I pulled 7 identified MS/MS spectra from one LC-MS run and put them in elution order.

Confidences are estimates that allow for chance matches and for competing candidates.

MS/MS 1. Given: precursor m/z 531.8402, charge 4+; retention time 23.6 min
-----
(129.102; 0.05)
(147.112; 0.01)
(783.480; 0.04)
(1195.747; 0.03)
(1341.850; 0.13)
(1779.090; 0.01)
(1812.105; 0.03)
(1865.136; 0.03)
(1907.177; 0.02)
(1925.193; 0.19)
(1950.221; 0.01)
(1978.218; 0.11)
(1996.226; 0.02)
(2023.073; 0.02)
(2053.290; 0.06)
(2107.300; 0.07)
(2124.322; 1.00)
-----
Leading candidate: AKIKARDLRGKKKEELLK (prob. 0.90)
Peaks accounted for: 129.102 (y1-H2O) | 147.112 (y1) | 783.480 (b7) | 1341.850 (y11) | 1812.105 (y15) | 1865.136 (b16) | 1907.177 (y16-H2O) | 1925.193 (y16) | 1950.221 (a17) | 1978.218 (b17) | 2053.290 (y17) | 2124.322 (prec)

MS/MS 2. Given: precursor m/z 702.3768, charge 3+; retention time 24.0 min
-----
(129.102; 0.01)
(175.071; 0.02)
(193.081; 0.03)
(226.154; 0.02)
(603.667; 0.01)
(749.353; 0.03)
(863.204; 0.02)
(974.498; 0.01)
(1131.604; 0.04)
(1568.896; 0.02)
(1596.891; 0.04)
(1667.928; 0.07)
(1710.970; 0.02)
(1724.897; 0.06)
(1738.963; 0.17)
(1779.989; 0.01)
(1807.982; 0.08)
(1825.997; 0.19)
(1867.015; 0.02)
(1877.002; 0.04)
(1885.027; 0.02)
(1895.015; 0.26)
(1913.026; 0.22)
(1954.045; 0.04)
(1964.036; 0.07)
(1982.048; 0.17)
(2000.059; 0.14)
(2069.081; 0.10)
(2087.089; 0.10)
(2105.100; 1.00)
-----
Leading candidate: GFREGTTPKPKRAAVAASSSS (prob. 0.90)
Peaks accounted for: 175.071 (y2-H2O) | 193.081 (y2) | 226.154 (int PK) | 749.353 (b7) | 974.498 (b9) | 1131.604 (y12) | 1568.896 (a15) | 1596.891 (b15) | 1667.928 (b16) | 1710.970 (a17) | 1738.963 (b17) | 1807.982 (b18-H2O) | 1825.997 (b18) | 1885.027 (a19) | 1895.015 (b19-H2O) | 1913.026 (b19) | 1982.048 (b20-H2O) | 2000.059 (b20) | 2105.100 (prec)

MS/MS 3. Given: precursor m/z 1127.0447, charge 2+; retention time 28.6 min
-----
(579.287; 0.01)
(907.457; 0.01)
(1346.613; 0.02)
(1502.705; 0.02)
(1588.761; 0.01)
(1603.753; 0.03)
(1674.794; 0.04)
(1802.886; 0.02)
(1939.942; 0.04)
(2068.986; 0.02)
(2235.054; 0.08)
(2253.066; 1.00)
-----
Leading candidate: SPEHKATGVYSKTSDDEVFR (prob. 0.90)
Peaks accounted for: 579.287 (b5) | 907.457 (b9) | 1346.613 (y11) | 1502.705 (y13) | 1588.761 (b15) | 1603.753 (y14) | 1674.794 (y15) | 1802.886 (y16) | 1939.942 (y17) | 2068.986 (y18) | 2253.066 (prec)

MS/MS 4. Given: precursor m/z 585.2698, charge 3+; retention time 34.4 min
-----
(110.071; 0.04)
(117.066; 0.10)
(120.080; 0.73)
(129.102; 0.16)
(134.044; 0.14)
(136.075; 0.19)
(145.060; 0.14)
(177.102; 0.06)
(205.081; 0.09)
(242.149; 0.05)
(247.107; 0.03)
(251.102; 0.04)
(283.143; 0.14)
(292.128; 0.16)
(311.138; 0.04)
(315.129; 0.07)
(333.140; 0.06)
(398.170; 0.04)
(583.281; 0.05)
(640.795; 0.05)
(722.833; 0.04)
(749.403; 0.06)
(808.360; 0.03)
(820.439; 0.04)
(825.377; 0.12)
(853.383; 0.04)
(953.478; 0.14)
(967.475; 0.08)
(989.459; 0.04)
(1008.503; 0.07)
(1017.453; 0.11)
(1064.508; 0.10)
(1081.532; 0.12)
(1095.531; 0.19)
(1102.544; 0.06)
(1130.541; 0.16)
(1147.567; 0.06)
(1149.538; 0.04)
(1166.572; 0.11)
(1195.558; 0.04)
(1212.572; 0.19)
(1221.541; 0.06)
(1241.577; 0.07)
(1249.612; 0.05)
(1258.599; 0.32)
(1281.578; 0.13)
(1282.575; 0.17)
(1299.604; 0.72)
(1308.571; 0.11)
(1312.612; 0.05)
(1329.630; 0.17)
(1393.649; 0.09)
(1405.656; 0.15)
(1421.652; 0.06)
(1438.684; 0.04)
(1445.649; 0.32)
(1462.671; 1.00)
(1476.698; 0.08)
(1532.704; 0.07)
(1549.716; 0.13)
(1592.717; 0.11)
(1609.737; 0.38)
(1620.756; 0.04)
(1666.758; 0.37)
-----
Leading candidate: SGFYSMQKQNHLQAD (prob. 0.99)
Peaks accounted for: 110.071 (imm(H)) | 117.066 (a2) | 120.080 (imm(F)) | 134.044 (y1) | 136.075 (imm(Y)) | 145.060 (b2) | 205.081 (y2) | 242.149 (int LQ) | 251.102 (int YS) | 283.143 (int FY-CO) | 292.128 (b3) | 311.138 (int FY) | 315.129 (y3-H2O) | 333.140 (y3) | 398.170 (int FYS) | 583.281 (y5) | 722.833 (y12-H2O^2) | 808.360 (y7-NH3) | 825.377 (y7) | 953.478 (y8) | 1064.508 (y9-NH3) | 1081.532 (y9) | 1195.558 (y10-NH3) | 1212.572 (y10) | 1282.575 (y11-NH3) | 1299.604 (y11) | 1308.571 (b11) | 1421.652 (b12) | 1445.649 (y12-NH3) | 1462.671 (y12) | 1549.716 (b13) | 1592.717 (y13-NH3) | 1609.737 (y13) | 1620.756 (b14) | 1666.758 (y14)

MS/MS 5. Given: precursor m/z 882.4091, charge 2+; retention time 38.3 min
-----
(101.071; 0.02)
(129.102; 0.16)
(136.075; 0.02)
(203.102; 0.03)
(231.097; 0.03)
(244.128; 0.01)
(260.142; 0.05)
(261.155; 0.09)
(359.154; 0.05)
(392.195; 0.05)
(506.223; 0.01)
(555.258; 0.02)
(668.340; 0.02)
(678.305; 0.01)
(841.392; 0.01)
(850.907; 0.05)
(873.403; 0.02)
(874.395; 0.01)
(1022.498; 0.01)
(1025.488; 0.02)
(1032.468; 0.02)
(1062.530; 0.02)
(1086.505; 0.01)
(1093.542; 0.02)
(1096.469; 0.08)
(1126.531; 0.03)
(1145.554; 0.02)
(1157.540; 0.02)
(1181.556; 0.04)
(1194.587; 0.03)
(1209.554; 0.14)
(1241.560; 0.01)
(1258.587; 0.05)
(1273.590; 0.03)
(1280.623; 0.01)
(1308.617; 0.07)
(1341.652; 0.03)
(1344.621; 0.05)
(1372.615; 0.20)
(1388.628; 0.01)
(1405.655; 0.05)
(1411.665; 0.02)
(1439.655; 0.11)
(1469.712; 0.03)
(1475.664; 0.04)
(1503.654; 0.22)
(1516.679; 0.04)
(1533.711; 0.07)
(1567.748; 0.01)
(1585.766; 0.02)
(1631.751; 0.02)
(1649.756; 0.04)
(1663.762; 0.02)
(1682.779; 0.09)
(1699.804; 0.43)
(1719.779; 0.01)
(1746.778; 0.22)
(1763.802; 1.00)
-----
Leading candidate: TEQFTAM(+15.99)RDLYMKN (prob. 0.99)
Peaks accounted for: 101.071 (imm(Q)) | 136.075 (imm(Y)) | 203.102 (a2) | 231.097 (b2) | 244.128 (y2-NH3) | 261.155 (y2) | 359.154 (b3) | 392.195 (y3) | 506.223 (b4) | 555.258 (y4) | 668.340 (y5) | 678.305 (b6) | 873.403 (prec-H2O^2) | 1032.468 (b9-CH4SO) | 1086.505 (y8) | 1093.542 (y9-CH4SO) | 1096.469 (b9) | 1145.554 (b10-CH4SO) | 1157.540 (y9) | 1181.556 (a10) | 1194.587 (y10-CH4SO) | 1209.554 (b10) | 1241.560 (y10-NH3) | 1258.587 (y10) | 1308.617 (b11-CH4SO) | 1341.652 (y11-CH4SO) | 1344.621 (a11) | 1372.615 (b11) | 1388.628 (y11-NH3) | 1405.655 (y11) | 1439.655 (b12-CH4SO) | 1469.712 (y12-CH4SO) | 1475.664 (a12) | 1503.654 (b12) | 1516.679 (y12-NH3) | 1533.711 (y12) | 1567.748 (b13-CH4SO) | 1631.751 (b13) | 1763.802 (prec)

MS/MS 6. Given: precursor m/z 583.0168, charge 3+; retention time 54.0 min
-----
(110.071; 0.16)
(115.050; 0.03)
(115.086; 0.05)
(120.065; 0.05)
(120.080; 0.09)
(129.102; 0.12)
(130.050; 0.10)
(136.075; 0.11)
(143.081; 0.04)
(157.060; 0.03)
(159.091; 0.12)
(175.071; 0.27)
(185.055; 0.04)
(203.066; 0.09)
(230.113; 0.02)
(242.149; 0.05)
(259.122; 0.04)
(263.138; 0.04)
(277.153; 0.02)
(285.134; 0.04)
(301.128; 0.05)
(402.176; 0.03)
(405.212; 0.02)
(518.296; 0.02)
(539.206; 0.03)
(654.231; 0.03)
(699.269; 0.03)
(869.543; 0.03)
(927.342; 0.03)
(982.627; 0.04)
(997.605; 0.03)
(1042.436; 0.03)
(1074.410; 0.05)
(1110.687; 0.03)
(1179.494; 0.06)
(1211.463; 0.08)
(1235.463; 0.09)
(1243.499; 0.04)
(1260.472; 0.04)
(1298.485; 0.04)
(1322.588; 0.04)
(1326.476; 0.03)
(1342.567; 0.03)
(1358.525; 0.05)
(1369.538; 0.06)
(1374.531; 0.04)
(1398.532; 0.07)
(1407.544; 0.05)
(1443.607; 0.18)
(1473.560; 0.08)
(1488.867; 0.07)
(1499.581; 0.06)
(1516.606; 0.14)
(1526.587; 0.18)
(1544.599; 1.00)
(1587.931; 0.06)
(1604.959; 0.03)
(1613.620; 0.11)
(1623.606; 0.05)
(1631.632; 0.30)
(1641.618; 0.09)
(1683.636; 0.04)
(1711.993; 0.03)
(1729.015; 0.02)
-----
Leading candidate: AAVYLLSKTPKLLTQT (prob. 0.90)
Peaks accounted for: 115.086 (a2) | 120.065 (y1) | 136.075 (imm(Y)) | 143.081 (b2) | 230.113 (y2-H2O) | 242.149 (b3) | 405.212 (b4) | 518.296 (b5) | 1488.867 (y13-NH3) | 1587.931 (y14-NH3) | 1604.959 (y14)

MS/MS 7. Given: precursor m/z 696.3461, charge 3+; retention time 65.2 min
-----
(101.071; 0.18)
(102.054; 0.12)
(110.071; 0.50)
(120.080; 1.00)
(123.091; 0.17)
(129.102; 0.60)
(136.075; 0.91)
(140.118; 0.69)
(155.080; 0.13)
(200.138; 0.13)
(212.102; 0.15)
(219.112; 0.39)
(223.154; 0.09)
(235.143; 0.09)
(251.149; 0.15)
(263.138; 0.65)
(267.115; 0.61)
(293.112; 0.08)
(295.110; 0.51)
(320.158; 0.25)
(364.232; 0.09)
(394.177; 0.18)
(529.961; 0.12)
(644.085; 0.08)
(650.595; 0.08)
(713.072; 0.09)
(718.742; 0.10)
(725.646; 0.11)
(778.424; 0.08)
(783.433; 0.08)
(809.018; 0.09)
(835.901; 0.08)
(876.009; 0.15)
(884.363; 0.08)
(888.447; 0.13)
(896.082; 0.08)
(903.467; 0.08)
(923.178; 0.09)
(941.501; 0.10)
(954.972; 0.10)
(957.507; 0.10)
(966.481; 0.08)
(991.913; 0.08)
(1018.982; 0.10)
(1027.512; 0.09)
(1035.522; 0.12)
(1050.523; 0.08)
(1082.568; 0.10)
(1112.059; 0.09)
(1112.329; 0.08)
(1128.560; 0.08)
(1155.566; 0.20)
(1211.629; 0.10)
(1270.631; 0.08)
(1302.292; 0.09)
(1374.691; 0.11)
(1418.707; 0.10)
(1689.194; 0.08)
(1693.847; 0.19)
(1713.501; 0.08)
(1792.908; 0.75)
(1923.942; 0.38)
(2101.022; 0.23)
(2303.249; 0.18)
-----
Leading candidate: YMVYLFDKSKTVYEGPF (prob. 0.90)
Peaks accounted for: 102.054 (imm(E)) | 120.080 (imm(F)) | 136.075 (imm(Y)) | 155.080 (int GP) | 263.138 (y2) | 267.115 (a2) | 293.112 (int YE) | 295.110 (b2) | 320.158 (y3) | 394.177 (b3) | 888.447 (y15-NH3^2) | 1027.512 (y9) | 1270.631 (y11) | 1693.847 (y14) | 1792.908 (y15) | 1923.942 (y16)

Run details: Species: Bos taurus. Cell lysis, BoLA-I depletion then BoLA-DR immunoaffinity capture (ILA-21), acid elution, RP-HPLC fractionation with odd/even pooling; nanoLC-MS/MS on PepMap C18, HCD top20 on Orbitrap Fusion Lumos or Q Exactive HF-X. There was no protease digestion in this experiment.